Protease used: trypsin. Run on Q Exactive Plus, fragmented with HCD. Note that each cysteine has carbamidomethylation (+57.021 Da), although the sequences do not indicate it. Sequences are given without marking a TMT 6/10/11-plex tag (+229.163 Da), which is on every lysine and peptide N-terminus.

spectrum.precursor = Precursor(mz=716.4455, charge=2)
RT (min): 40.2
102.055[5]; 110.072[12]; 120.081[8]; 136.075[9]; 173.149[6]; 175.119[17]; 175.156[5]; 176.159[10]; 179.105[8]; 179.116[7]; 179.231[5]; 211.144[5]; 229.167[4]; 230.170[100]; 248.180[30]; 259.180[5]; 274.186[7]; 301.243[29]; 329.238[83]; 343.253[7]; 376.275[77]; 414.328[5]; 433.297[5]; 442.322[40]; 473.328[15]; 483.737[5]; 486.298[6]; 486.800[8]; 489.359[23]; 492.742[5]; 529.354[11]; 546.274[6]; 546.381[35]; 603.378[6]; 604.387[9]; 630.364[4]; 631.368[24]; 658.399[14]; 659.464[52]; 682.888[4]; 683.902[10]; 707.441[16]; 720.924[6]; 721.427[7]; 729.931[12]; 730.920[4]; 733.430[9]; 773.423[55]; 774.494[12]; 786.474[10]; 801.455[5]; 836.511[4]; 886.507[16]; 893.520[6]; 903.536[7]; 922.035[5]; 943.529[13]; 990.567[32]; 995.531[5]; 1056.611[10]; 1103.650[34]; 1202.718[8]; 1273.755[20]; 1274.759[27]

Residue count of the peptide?
Length: 9 residues.

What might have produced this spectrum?
VISEDIGLK (very strong)

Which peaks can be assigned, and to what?
y1 376.275
y2 489.359
y3 546.381
y4 659.464
y5 774.494
y6 903.536
y7 990.567
y8 1103.650
b1 329.238
b2 442.322
b3 529.354
b4 658.399
b5 773.423
b6 886.507
b7 943.529
b8 1056.611
a1 301.243
a2 414.328
precursor-H2O 2+ 707.441
Imm-E 102.055
intact tag 230.170

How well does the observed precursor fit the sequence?
theoretical_mz=716.4448; error=+1.0 ppm.

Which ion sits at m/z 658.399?
That's b4 at m/z 658.399, in other words the first 4 residues (VISE), charge 1+.

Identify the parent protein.
Chaperonin GroEL (groL, A0A6P1ZMB9), residues 299 to 307.